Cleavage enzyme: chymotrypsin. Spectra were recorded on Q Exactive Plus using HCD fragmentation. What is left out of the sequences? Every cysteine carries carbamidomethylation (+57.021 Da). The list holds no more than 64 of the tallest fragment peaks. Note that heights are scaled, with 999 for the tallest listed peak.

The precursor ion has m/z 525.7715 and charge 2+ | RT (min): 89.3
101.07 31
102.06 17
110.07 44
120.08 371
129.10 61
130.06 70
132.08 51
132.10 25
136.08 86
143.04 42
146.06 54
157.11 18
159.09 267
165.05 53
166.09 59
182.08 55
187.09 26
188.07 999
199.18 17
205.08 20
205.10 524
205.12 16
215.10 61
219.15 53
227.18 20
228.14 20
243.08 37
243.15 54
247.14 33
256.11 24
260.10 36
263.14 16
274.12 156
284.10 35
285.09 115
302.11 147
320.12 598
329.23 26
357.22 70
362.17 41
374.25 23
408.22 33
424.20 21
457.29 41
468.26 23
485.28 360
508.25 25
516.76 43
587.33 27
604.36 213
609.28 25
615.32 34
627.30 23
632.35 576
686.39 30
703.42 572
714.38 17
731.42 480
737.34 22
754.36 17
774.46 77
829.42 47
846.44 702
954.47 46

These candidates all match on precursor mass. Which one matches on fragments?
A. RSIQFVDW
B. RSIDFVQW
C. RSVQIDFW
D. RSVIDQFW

A - RSIQFVDW. b and y ions matched in the spectrum: 8 for A, 3 for B, 2 for C and 2 for D.

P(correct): 0.99
Ion assignments: 205.10 (y1); 320.12 (y2); 357.22 (b3); 485.28 (b4); 243.15 (b4²⁺); 632.35 (b5); 731.42 (b6); 846.44 (b7); 187.09 (y1-H2O); 302.11 (y2-H2O); 468.26 (b4-NH3); 615.32 (b5-NH3); 829.42 (b7-NH3); 329.23 (a3); 457.29 (a4); 604.36 (a5); 703.42 (a6); 516.76 (parent-H2O²⁺); 215.10 (int(VD)); 219.15 (int(FV-CO)); 247.14 (int(FV)); 362.17 (int(FVD)); 101.07 (immonium Q); 120.08 (immonium F); 159.09 (immonium W)